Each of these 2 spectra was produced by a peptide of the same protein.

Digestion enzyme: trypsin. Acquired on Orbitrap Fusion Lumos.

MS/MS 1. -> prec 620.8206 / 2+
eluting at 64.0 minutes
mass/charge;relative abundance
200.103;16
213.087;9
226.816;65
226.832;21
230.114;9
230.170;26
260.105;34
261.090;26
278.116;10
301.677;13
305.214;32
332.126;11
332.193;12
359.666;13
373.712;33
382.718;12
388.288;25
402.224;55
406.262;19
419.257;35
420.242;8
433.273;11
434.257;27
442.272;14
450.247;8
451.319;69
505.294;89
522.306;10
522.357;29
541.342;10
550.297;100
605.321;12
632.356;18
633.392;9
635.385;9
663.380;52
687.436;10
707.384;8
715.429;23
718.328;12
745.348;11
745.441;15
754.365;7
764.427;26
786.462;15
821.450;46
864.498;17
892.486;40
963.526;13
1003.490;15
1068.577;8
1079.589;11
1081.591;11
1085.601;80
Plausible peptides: {"(tmtpro)-NMITGAAQM": 0.99}
Assignments: y2 278.116 | b1 419.257 | b2 550.297 | b3 663.380 | b4 764.427 | b5 821.450 | b6 892.486 | b7 963.526 | y2-H2O 260.105 | y2-NH3 261.090 | y3-NH3 332.126 | a2 522.306 | a3 635.385 | a6 864.498 | int. GAA 200.103 | int. TGA 230.114 | tag ion 305.214

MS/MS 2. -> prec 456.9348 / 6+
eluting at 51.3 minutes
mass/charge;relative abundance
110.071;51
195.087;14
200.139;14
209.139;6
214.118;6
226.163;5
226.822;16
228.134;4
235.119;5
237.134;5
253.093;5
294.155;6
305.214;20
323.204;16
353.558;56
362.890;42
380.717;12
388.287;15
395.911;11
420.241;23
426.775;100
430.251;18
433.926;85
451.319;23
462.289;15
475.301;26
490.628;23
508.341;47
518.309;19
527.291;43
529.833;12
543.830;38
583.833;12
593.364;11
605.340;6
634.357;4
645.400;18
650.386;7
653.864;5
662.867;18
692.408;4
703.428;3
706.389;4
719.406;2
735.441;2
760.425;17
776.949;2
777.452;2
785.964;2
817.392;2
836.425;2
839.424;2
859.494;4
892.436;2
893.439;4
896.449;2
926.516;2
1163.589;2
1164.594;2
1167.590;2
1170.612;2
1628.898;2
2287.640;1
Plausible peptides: {"(tmtpro)-N(deam)K(tmtpro)PHVNIGTIGHVDHGK(tmtpro)": 0.99}
Assignments: y1 451.319 | y1^2 226.163 | y2 508.341 | y3 645.400 | y3^2 323.204 | y4 760.425 | y4^2 380.717 | y5 859.494 | y5^2 430.251 | y7^2 527.291 | y8^2 583.833 | y9^2 634.357 | y10^2 662.867 | y11^2 719.406 | b1 420.241 | b2^2 426.775 | b3^2 475.301 | b4^2 543.830 | b4^3 362.890 | b5^2 593.364 | b5^3 395.911 | b6^2 650.386 | b6^3 433.926 | b8^2 735.441 | b8^3 490.628 | b9^2 785.964 | y10-H2O^2 653.864 | b9-NH3^2 777.452 | int. GH 195.087 | int. NI-CO 200.139 | int. HV-CO 209.139 | int. VN 214.118 | int. NI 228.134 | int. PH 235.119 | int. HV 237.134 | int. DH 253.093 | int. GHV 294.155 | immonium H 110.071 | tag ion 305.214

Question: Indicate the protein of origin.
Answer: Elongation factor Tu (tuf, Q6MJ00).

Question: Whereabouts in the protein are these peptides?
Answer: NKPHVNIGTIGHVDHGK (9-25), NMITGAAQM (91-99).

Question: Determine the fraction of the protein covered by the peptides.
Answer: covered=26; length=396 residues; coverage=7%